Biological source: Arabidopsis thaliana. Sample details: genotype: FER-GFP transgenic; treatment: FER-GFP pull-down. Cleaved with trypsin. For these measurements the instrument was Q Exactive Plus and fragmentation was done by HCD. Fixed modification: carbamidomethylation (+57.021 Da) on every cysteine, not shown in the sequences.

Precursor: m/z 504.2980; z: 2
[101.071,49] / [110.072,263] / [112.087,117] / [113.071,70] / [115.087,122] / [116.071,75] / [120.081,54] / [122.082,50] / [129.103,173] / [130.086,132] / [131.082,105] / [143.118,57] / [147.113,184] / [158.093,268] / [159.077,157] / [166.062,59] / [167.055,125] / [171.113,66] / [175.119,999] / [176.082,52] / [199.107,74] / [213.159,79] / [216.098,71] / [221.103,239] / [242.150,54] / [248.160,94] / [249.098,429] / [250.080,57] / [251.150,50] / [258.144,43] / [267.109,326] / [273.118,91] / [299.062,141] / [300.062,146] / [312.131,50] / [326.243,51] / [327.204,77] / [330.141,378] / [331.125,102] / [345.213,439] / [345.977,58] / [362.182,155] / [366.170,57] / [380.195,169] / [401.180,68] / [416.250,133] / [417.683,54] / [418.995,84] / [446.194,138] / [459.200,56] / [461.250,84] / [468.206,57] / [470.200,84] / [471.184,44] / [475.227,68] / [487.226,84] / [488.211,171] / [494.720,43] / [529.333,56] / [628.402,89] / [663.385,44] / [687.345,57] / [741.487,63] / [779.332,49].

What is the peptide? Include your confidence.
1) EHLVLAPTK (0.99)

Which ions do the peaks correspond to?
y1 at 147.113, y2 at 248.160, y3 at 345.213, y4 at 416.250, y5 at 529.333, y6 at 628.402, y7 at 741.487, b2 at 267.109, b3 at 380.195, b6 at 663.385, y1-H2O at 129.103, y1-NH3 at 130.086, y3-H2O at 327.204, b2-H2O at 249.098, b3-H2O at 362.182, b4-H2O at 461.250, int(LVL) at 326.243, imm(H) at 110.072

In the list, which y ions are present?
y1, y2, y3, y4, y5, y6 and y7.